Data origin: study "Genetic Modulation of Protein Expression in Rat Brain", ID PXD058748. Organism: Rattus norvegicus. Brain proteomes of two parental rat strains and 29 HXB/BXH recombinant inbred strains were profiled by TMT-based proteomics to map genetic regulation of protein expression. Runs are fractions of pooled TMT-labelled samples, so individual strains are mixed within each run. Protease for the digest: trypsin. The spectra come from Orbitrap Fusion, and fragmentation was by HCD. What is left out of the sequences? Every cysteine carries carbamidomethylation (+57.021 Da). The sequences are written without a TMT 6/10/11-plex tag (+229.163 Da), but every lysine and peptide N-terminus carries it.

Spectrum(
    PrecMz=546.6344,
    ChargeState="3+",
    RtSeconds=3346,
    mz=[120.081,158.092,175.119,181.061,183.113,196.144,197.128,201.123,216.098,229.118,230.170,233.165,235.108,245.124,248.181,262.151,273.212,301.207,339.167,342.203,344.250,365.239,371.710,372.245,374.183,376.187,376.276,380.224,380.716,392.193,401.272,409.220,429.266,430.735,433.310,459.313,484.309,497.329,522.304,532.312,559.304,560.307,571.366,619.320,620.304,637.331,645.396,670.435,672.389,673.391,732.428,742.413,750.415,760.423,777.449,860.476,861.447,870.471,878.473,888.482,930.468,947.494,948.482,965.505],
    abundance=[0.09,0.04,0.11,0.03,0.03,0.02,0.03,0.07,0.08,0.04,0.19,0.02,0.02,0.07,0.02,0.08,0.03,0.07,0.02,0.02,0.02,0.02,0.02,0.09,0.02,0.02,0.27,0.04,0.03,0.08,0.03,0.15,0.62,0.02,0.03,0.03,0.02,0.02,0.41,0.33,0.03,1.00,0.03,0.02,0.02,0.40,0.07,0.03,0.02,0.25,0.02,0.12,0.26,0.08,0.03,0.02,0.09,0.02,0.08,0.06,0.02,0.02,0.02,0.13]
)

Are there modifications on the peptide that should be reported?
No, nothing to report.

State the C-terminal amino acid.
Arginine, written R.

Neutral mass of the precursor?
Neutral mass = 3 × (m/z − 1.00728) = 1636.881 Da.

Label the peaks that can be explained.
[(175.119, "y1"), (262.151, "y2"), (409.220, "y3"), (522.304, "y4"), (637.331, "y5"), (750.415, "y6"), (878.473, "y7"), (965.505, "y8"), (301.207, "b1"), (372.245, "b2"), (429.266, "b3"), (560.307, "b4"), (673.391, "b5"), (760.423, "b6"), (888.482, "b7"), (158.092, "y1-NH3"), (245.124, "y2-NH3"), (392.193, "y3-NH3"), (619.320, "y5-H2O"), (620.304, "y5-NH3"), (861.447, "y7-NH3"), (430.735, "y7-H2O++"), (947.494, "y8-H2O"), (948.482, "y8-NH3"), (742.413, "b6-H2O"), (870.471, "b7-H2O"), (273.212, "a1"), (344.250, "a2"), (401.272, "a3"), (532.312, "a4"), (645.396, "a5"), (732.428, "a6"), (183.113, "internal-LS-H2O"), (201.123, "internal-LS"), (216.098, "internal-SQ"), (229.118, "internal-LD"), (235.108, "internal-FS"), (342.203, "internal-LDL"), (376.187, "internal-DLF"), (120.081, "immonium F"), (230.170, "cleaved tag")]

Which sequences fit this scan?
AAGMLSQLDLFSR - high, 99%

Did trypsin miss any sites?
Count: 0.

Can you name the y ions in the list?
y1, y2, y3, y4, y5, y6, y7 and y8.